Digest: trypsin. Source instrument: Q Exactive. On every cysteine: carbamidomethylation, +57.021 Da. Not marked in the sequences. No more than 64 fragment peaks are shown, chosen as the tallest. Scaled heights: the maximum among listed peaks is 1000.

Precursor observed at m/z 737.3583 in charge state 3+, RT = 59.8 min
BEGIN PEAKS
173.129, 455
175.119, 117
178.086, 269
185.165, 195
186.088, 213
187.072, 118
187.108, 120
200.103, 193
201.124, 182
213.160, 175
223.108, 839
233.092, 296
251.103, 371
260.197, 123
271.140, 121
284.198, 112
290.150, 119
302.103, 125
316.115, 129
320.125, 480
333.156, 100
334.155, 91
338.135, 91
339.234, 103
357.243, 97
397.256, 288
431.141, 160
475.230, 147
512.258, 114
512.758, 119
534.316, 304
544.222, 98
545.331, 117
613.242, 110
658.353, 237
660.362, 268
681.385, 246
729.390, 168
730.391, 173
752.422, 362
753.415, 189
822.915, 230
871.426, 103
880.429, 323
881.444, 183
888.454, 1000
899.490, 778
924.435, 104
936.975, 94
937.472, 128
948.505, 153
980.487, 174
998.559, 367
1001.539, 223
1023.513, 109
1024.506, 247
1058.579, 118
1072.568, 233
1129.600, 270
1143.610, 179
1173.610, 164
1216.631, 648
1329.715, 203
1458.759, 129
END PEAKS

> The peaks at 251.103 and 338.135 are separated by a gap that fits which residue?
A gap of 87.032 fits serine (S), residue mass 87.032.

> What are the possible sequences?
{"YSSLDGEELSMVFAFHHLK": "firm"}

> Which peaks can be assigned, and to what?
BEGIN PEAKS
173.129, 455 int(SL-CO)
175.119, 117 n/a
178.086, 269 n/a
185.165, 195 n/a
186.088, 213 n/a
187.072, 118 int(GE)
187.108, 120 n/a
200.103, 193 n/a
201.124, 182 int(SL)
213.160, 175 n/a
223.108, 839 a2
233.092, 296 b2-H2O
251.103, 371 b2
260.197, 123 y2
271.140, 121 n/a
284.198, 112 n/a
290.150, 119 n/a
302.103, 125 int(DGE)
316.115, 129 int(GEE)
320.125, 480 b3-H2O
333.156, 100 n/a
334.155, 91 n/a
338.135, 91 b3
339.234, 103 n/a
357.243, 97 n/a
397.256, 288 y3
431.141, 160 int(DGEE)
475.230, 147 n/a
512.258, 114 n/a
512.758, 119 n/a
534.316, 304 y4
544.222, 98 n/a
545.331, 117 n/a
613.242, 110 n/a
658.353, 237 n/a
660.362, 268 n/a
681.385, 246 y5
729.390, 168 n/a
730.391, 173 n/a
752.422, 362 y6
753.415, 189 y6 M+1
822.915, 230 y14 2+
871.426, 103 y15-H2O 2+
880.429, 323 y15 2+
881.444, 183 n/a
888.454, 1000 n/a
899.490, 778 y7
924.435, 104 n/a
936.975, 94 y16 2+
937.472, 128 y16 2+ M+1
948.505, 153 n/a
980.487, 174 y17 2+
998.559, 367 y8
1001.539, 223 n/a
1023.513, 109 n/a
1024.506, 247 n/a
1058.579, 118 n/a
1072.568, 233 n/a
1129.600, 270 y9
1143.610, 179 n/a
1173.610, 164 n/a
1216.631, 648 y10
1329.715, 203 y11
1458.759, 129 y12
END PEAKS

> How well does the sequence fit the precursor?
Using the theoretical m/z of 737.3577, one obtains an error of +0.8 ppm.

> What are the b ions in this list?
b2 and b3.

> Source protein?
Alpha,alpha-phosphotrehalase (treC, A0A6L9JQR8), residues 263 to 281.